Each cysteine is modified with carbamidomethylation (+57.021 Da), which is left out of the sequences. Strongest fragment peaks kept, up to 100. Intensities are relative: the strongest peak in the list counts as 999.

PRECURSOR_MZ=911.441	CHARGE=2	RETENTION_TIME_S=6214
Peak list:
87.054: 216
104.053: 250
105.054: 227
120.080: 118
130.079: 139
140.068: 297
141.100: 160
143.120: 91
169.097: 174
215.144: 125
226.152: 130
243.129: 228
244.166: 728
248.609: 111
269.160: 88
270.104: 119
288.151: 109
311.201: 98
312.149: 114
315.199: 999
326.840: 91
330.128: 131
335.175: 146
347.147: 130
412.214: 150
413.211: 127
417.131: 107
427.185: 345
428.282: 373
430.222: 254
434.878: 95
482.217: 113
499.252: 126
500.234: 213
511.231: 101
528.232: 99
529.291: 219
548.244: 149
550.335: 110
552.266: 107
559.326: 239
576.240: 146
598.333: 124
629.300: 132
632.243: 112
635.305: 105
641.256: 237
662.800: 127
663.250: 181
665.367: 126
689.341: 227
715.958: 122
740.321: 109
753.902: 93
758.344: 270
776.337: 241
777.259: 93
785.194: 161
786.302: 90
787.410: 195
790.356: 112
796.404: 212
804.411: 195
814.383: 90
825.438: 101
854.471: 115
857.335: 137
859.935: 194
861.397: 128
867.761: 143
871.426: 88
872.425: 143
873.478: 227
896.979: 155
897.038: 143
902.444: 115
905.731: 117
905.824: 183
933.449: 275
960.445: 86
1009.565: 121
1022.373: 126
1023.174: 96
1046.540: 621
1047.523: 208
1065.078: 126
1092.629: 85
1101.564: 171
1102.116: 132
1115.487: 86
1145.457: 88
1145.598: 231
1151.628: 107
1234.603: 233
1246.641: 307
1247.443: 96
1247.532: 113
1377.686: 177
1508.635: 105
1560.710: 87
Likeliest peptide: ELSDMTVLENMMLAPK, probability 0.99
Modifications: none; Calculated mass: 1820.8722 Da; Cleavages seen: 11 of 15; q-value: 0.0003; Source protein: Probable branched-chain amino acid transport ATP-binding protein LivG (livG, I3R8C6); Protein positions: 121-136; Organism: Haloferax mediterranei; Measured neutral mass: 1820.867 Da
Annotated peaks: 244.166 [y2], 315.199 [y3], 428.282 [y4], 559.326 [y5], 804.411 [y7], 933.449 [y8], 1046.540 [y9], 1145.598 [y10], 1246.641 [y11], 1377.686 [y12], 689.341 [y12++], 243.129 [b2], 576.240 [b5], 776.337 [b7], 226.152 [y2-H2O], 312.149 [b3-H2O], 427.185 [b4-H2O], 758.344 [b7-H2O], 871.426 [b8-H2O], 1115.487 [b10-NH3], 1560.710 [b14-H2O], 902.444 [precursor-H2O++], 87.054 [imm N], 104.053 [imm M]

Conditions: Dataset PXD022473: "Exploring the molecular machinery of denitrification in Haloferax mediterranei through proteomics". Derived from Haloferax mediterranei ATCC 33500. The sample: strain: R-4 (ATCC 33500); material: membrane fraction (detergent micelles); genotype: wild type; treatment: anaerobic with 50 mM nitrate (denitrifying); time: 6 days anaerobic incubation; medium: 20% salt water with 0.5% yeast extract; extract: Triton X-100 solubilised membrane proteins; method: reversed-phase peptide LC, positive ESI QTOF, Auto MS/MS. Digest: trypsin. Precursors were fragmented using CID.